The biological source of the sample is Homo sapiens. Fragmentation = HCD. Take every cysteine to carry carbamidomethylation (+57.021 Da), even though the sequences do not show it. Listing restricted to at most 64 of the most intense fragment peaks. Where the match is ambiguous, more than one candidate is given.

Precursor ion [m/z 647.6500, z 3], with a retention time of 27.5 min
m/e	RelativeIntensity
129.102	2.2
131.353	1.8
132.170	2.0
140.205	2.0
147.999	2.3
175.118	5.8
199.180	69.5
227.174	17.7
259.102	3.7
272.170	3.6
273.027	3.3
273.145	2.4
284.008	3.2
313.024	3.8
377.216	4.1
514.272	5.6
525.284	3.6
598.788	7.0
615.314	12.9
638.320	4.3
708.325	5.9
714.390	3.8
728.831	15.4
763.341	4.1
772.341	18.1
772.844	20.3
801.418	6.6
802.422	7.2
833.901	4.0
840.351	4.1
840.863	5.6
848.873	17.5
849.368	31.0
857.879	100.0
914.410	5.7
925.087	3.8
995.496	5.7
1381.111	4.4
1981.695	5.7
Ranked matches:
* LIGNSMENSGHSVTHTTR [90%]
Mods: none; Elemental formula: C78H129N27O29S; Calculated monoisotopic mass: 1939.9170 Da; Bond coverage: 12 of 17; From protein: Transcription factor RFX3 (RFX3, P48380); Residues: 136-153; Species: Homo sapiens; Observed mass: 1939.928 Da
Annotation: 857.879 y16 2+; 199.180 a2; 849.368 y16-NH3 2+; 772.844 y14 2+ isotope; 772.341 y14 2+; 227.174 b2; 848.873 y16-H2O 2+; 728.831 y13 2+; 615.314 y5; 598.788 y11 2+; 801.418 y7; 175.118 y1; 995.496 y9; 914.410 y17 2+; 514.272 y4; 763.341 y14-H2O 2+; 377.216 y3; 714.390 y6; 259.102 internal GNS